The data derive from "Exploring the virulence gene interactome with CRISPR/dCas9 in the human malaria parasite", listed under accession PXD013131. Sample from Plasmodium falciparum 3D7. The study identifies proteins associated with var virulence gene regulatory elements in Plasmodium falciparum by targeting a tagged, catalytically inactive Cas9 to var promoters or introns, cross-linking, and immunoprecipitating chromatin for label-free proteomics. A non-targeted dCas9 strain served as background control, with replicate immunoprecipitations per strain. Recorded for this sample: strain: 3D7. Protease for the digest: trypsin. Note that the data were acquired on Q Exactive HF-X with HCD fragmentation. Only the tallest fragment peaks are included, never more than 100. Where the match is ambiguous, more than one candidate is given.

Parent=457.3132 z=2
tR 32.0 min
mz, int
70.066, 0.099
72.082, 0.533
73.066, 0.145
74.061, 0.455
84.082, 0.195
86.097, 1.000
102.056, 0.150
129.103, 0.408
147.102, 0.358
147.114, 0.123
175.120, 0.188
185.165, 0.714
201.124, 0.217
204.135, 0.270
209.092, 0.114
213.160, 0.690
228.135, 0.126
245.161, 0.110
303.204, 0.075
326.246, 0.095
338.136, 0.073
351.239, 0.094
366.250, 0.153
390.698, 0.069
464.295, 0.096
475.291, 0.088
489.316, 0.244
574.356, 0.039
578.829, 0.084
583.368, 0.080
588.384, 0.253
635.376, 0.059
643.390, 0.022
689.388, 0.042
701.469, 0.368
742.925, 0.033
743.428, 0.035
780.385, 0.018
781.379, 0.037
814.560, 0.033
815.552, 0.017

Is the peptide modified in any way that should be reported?
No, nothing to report.

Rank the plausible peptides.
VLLVSVKR 0.98

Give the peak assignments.
175.12 y(1), 489.32 y(4), 245.16 y(4)²⁺, 588.38 y(5), 701.47 y(6), 351.24 y(6)²⁺, 814.56 y(7), 213.16 b(2), 326.25 b(3), 185.17 a(2), 72.08 V immonium, 84.08 K-NH3 immonium, 86.10 L/I immonium

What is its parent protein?
DNA/RNA-binding protein ALBA4 (ALBA4, A0A5K1K8Y8), residues 24 to 31.

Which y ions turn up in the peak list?
y1, y4, y5, y6 and y7.

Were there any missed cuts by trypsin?
1 missed: after K7.

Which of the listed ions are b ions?
b2 and b3.